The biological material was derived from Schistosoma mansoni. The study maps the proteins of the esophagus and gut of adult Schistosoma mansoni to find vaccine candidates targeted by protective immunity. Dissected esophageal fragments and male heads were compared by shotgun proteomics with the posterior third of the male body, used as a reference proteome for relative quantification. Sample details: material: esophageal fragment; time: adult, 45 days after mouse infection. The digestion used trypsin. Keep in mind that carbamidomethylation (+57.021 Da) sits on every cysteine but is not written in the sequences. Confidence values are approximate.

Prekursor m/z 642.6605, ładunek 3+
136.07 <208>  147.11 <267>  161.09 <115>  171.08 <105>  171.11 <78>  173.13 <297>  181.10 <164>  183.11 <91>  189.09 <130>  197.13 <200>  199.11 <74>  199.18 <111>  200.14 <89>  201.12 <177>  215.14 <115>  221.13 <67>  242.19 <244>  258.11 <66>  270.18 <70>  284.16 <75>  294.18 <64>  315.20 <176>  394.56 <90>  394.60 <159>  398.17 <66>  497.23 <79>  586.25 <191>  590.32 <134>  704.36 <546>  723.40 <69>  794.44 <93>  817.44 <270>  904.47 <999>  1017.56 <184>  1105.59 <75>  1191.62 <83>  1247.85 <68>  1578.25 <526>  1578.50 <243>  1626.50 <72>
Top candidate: TSSASSTLSSLSLNNESLK, good
Elemental formula: C78H136N22O34; Monoisotopic mass: 1924.9589 Da; Precursor error: +0.4 ppm; Explained intensity: 58%; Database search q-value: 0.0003; Measured neutral mass: 1924.960 Da; Residues whose order the peaks leave open: T1-S2, S3-L8, N15-L18
Peak identities: {"147.11": "y1", "161.09": "a2", "171.08": "b2-H2O", "173.13": "internal LS-CO", "183.11": "internal LS-H2O", "189.09": "b2", "197.13": "internal TL-H2O", "201.12": "internal LS", "215.14": "internal TL", "242.19": "y2-H2O", "258.11": "b3-H2O", "590.32": "y5", "704.36": "y6", "817.44": "y7", "904.47": "y8", "1017.56": "y9", "1191.62": "y11"}